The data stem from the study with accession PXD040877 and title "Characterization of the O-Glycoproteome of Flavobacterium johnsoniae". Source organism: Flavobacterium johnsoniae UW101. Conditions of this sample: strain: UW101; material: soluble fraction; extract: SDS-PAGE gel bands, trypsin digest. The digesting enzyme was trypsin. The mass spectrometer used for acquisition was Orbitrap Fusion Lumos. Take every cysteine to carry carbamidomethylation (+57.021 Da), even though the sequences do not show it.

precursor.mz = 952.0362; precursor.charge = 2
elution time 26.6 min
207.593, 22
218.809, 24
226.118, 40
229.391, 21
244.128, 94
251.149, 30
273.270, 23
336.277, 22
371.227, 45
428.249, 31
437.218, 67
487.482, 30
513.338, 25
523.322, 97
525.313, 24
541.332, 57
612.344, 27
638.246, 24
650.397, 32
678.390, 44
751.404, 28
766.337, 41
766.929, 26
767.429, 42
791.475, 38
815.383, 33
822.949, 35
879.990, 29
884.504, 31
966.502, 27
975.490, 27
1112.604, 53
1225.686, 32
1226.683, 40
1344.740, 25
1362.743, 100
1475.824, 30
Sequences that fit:
1. AIDKLHLTQSALSHQLK - high, 90%
PTMs: none; Molecular formula: C84H143N25O25; Theoretical neutral mass: 1902.0687 Da; Matched intensity: 58%; Backbone bonds with an ion: 6 of 16; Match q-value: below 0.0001; Order not shown by the fragments: A1-K4, T8-L12, H14-K17
What each peak is:
1362.743 → y_12+
523.322 → b_5-H2O+
244.128 → internal DK
541.332 → b_5+
1112.604 → y_10+
371.227 → y_3-NH3+
678.390 → b_6+
1226.683 → y_11+ isotope
791.475 → b_7+
1225.686 → y_11+
650.397 → a_6+
428.249 → b_4+
1475.824 → y_13+
251.149 → internal LH
612.344 → y_5+
1344.740 → y_12-H2O+
513.338 → a_5+
525.313 → y_4+